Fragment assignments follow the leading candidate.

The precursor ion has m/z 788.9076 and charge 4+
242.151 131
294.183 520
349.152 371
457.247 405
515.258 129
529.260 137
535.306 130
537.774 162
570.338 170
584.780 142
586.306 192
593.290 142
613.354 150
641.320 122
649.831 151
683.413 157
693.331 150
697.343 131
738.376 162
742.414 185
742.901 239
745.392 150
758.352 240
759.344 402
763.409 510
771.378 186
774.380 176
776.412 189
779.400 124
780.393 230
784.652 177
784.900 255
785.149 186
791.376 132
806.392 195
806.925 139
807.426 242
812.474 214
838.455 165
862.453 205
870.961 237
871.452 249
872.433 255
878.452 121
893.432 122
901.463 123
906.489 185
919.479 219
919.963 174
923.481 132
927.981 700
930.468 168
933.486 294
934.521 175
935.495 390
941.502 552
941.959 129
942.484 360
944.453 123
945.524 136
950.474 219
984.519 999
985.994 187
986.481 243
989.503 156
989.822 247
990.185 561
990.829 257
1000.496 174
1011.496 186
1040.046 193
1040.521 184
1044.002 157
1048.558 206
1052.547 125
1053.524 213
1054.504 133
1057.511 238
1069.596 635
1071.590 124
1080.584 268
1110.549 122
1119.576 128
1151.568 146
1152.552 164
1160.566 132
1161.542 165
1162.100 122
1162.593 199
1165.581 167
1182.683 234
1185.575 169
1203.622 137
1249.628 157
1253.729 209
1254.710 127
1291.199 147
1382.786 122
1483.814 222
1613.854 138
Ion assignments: 294.183 [y2 +FK]; 457.247 [y3 +Y]; 570.338 [y4 +L]; 683.413 [y5 +L]; 941.502 [y7 +EE]; 1069.596 [y8 +K]; 535.306 [y8++]; 1182.683 [y9 +I]; 1253.729 [y10 +A]; 1382.786 [y11 +E]; 1483.814 [y12 +T]; 742.414 [y12++]; 806.925 [y13++ +E]; 870.961 [y14++ +Q]; 927.981 [y15++ +N]; 984.519 [y16++ +L]; 1048.558 [y17++ +Q]; 1162.100 [y19++ +NL]; 906.489 [y22+++ +HKE]; 935.495 [y23+++ +S]; 349.152 [b3 +NAY]; 1057.511 [b9]; 529.260 [b9++]; 1185.575 [b10 +Q]; 593.290 [b10++]; 649.831 [b11++ +L]; 923.481 [y7-H2O]; 862.453 [y14-NH3++]; 919.479 [y15-NH3++]; 1040.046 [y17-NH3++]; 584.780 [b10-NH3++]; 641.320 [b11-NH3++]; 784.652 [parent-NH3++++]; 242.151 [internal LQ]; 784.900 [parent-NH3++++ iso1]; 785.149 [parent-NH3++++ iso2]; 807.426 [y13++ iso1]; 1162.593 [y19++ iso1]
Candidate peptides:
  NAYSHKENLQLNQETEAIKEELLYFK (very strong)
Chemical formula: C141H218N36O46
Calculated monoisotopic mass: 3151.5826 Da
Precursor error: +5.9 ppm
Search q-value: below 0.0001
Protein match: N-acetyltaurine hydrolase (PTER, Q96BW5)
Precursor neutral mass: 3151.601 Da
Residues whose order the peaks leave open: N1-Y3, H5-E7, N8-L9, F25-K26

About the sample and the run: Taxonomy: Homo sapiens. Digestion protease: trypsin. The spectra come from Orbitrap Fusion, and fragmentation was by HCD.